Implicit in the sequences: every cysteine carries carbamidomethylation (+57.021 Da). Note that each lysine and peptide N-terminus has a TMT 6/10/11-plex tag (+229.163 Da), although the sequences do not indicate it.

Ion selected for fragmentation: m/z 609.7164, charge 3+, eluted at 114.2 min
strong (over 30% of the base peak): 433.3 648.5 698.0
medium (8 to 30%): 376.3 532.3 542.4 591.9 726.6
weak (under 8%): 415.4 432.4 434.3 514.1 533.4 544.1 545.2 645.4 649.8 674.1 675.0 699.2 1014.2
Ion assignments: 376.3 y_1; 433.3 y_2; 532.3 y_3; 645.4 y_4; 514.1 b_8^2+; 591.9 b_10^2+; 648.5 b_11^2+; 698.0 b_12^2+; 726.6 b_13^2+; 434.3 y_2 M+1
Interpretation: VSITPAEVGVLVGK
Posterior probability: 90%
Elemental formula: C78[13C]8H149N17[15N]2O23
Backbone bonds with an ion: 5 of 13
Protein match: Profilin-1 (Pfn1, P62962)
Protein positions: 41-54
Precursor neutral mass: 1826.127 Da
Specificity: one end was not made by the enzyme
Order not fixed by the main ion series: V1-V8, G9-V10

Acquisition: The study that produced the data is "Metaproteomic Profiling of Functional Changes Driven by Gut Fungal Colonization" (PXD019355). Species of origin: Mus musculus. The protease used was trypsin. The spectra come from Orbitrap Fusion Lumos, and fragmentation was by CID. Fragment m/z values are accurate only to about 0.5.